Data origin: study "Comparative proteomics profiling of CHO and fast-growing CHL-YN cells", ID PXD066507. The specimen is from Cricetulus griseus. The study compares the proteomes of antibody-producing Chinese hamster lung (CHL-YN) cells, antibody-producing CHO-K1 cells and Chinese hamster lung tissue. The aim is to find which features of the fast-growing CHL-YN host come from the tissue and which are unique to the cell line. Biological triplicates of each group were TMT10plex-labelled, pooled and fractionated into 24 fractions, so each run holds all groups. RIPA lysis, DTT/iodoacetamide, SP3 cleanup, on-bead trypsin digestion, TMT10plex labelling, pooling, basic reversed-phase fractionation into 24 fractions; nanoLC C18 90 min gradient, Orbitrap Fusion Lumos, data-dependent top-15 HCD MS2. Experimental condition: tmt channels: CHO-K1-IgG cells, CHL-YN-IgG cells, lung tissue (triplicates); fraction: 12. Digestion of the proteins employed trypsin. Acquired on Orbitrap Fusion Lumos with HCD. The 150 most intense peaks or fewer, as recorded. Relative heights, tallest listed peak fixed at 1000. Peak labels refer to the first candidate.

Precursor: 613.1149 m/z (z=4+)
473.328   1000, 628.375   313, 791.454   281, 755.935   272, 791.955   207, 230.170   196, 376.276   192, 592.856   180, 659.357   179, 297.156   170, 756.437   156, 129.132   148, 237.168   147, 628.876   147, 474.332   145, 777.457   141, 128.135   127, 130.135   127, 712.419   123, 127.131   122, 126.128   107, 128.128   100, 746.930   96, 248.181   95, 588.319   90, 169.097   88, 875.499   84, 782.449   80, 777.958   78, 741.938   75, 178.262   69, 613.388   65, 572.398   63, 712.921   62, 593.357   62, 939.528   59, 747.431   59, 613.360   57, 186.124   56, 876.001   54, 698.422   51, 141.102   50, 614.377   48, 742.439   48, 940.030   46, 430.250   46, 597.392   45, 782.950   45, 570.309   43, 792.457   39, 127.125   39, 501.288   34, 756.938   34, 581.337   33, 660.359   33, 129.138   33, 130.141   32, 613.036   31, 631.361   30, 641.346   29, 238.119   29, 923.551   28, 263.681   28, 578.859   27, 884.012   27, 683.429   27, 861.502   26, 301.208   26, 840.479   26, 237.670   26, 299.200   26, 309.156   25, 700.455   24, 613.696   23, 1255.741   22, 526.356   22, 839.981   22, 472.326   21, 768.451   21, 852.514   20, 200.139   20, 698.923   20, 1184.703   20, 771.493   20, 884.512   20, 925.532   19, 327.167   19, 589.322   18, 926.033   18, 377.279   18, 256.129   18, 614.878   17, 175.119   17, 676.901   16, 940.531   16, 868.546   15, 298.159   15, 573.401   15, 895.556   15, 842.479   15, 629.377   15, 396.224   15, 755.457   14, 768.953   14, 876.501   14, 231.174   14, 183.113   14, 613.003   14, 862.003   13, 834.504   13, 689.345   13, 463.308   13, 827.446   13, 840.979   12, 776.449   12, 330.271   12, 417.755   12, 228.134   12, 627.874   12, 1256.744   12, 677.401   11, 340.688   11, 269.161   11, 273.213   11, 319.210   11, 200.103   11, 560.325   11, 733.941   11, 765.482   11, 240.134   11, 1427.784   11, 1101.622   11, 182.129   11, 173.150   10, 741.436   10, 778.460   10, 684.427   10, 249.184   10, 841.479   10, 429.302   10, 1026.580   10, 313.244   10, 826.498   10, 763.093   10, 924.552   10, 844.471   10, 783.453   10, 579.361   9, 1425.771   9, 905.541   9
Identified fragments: 376.276 [y1 +K[+229.1629]], 473.328 [y2 +P], 237.168 [y2++], 572.398 [y3 +V], 700.455 [y4 +Q], 771.493 [y5 +A], 868.546 [y6 +P], 301.208 [b1 +[+229.1629]-A], 430.250 [b2 +E], 501.288 [b3 +A], 588.319 [b4 +S], 659.357 [b5 +A], 827.446 [b7 +PA], 1184.703 [b8 +K[+229.1629]], 592.856 [b8++], 1255.741 [b9 +A], 628.375 [b9++], 676.901 [b10++ +P], 712.419 [b11++ +A], 755.935 [b12++ +S], 791.454 [b13++ +A], 839.981 [b14++ +P], 875.499 [b15++ +A], 939.528 [b16++ +Q], 683.429 [y4-NH3], 570.309 [b4-H2O], 641.346 [b5-H2O], 746.930 [b12-H2O++], 782.449 [b13-H2O++], 273.213 [a1], 560.325 [a4], 631.361 [a5], 141.102 [int(AP-CO)], 169.097 [int(AP)], 200.103 [int(AQ)], 200.139 [int(QV-CO)], 228.134 [int(QV)], 238.119 [int(SAP-H2O)], 240.134 [int(APA)], 256.129 [int(SAP)], 297.156 [int(PAQ)], 327.167 [int(ASAP)], 396.224 [int(PAQV)], 429.302 [int(AK[+229.1629])], 526.356 [int(PAK[+229.1629])], 597.392 [int(APAK[+229.1629])], 765.482 [int(PAK[+229.1629]APA)], 230.170 [cleaved tag], 126.128 [reporter], 127.125 [reporter], 127.131 [reporter], 128.128 [reporter], 128.135 [reporter], 129.132 [reporter], 129.138 [reporter], 130.135 [reporter], 130.141 [reporter], 231.174 [cleaved tag isotope], 237.670 [y2++ isotope], 298.159 [int(PAQ) isotope], 377.279 [y1 isotope], 474.332 [y2 isotope], 573.401 [y3 isotope], 589.322 [b4 isotope], 593.357 [b8++ isotope], 628.876 [b9++ isotope], 629.377 [b9++ 2nd isotope], 660.359 [b5 isotope], 677.401 [b10++ isotope], 684.427 [y4-NH3 isotope], 712.921 [b11++ isotope], 747.431 [b12-H2O++ isotope], 756.437 [b12++ isotope], 756.938 [b12++ 2nd isotope], 782.950 [b13-H2O++ isotope], 783.453 [b13-H2O++ 2nd isotope], 791.955 [b13++ isotope], 792.457 [b13++ 2nd isotope], 840.479 [b14++ isotope], 840.979 [b14++ 2nd isotope], 841.479 [b14++ 3rd isotope], 876.001 [b15++ isotope], 876.501 [b15++ 2nd isotope], 940.030 [b16++ isotope], 940.531 [b16++ 2nd isotope], 1256.744 [b9 isotope]
Candidate sequences:
1. [+229.1629]-AEASAPAK[+229.1629]APASAPAQVPK[+229.1629], firm
PTMs: a TMT 6/10/11-plex tag on the N-terminus, a TMT 6/10/11-plex tag on K8 and a TMT 6/10/11-plex tag on K19 | Molecular formula: C101[13C]12H188N25[15N]3O31 | Theoretical neutral mass: 2448.4309 Da | Precursor error: -0.2 ppm | Share of listed intensity explained: 80% | Bonds covered: 17 of 18 | Neutral mass: 2448.430 Da | Stretches of unproven order: P6-A7